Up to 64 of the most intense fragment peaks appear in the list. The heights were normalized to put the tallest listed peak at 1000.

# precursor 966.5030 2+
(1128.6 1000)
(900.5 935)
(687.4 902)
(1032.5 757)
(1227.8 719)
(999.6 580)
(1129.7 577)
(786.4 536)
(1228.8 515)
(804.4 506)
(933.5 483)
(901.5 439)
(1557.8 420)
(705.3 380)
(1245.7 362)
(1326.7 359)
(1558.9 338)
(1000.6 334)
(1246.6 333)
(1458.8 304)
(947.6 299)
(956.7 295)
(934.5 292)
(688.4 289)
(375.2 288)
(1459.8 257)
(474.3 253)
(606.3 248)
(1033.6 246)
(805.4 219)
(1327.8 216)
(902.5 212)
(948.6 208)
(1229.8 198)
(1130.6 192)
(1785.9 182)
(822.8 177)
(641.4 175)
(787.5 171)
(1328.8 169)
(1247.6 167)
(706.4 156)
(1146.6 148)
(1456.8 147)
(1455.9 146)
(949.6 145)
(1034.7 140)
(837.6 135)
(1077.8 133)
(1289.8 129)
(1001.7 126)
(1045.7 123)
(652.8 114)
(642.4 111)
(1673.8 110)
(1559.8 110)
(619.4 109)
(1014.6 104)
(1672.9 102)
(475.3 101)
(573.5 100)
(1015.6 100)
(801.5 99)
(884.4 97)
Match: M(+15.99)TDLEVVEVNVNVVDIK
Match probability: 99%
PTMs: oxidation on M1
Formula: C83H142N20O30S
Theoretical neutral mass: 1930.9921 Da
Mass error: -0.4 ppm
Cleavages seen: 13 of 16
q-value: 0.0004
Observed mass: 1930.991 Da
Fragment assignments: 1128.6 y10 | 900.5 y8 | 687.4 y6 | 1032.5 b9 | 1227.8 y11 | 999.6 y9 | 1129.7 y10 M+1 | 786.4 y7 or b7-18 | 1228.8 y11 M+1 | 804.4 b7 | 933.5 b8 | 901.5 y8 M+1 | 1557.8 b14 | 705.3 b6 | 1245.7 b11 | 1326.7 y12 | 1558.9 b14 M+1 | 1000.6 y9 M+1 | 1246.6 b11 M+1 | 1458.8 b13 | 934.5 b8 M+1 | 688.4 y6 M+1 | 375.2 y3 | 1459.8 b13 M+1 | 474.3 y4 | 606.3 b5 | 1033.6 b9 M+1 | 805.4 b7 M+1 | 1327.8 y12 M+1 | 1785.9 b16 | 706.4 b6 M+1 | 1146.6 b10 | 1456.8 y13 M+1 | 1455.9 y13 | 1673.8 b15 M+1 | 1014.6 b9-18 | 1672.9 b15 | 475.3 y4 M+1 | 573.5 y5

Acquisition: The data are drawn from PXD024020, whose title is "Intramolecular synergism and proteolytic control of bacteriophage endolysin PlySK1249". The study's record names Streptococcus agalactiae FSL S3-026 and Streptococcus dysgalactiae subsp. equisimilis SK1249. Peptides were generated by digestion with trypsin. MS2 resolution: low (0.5 m/z tolerance).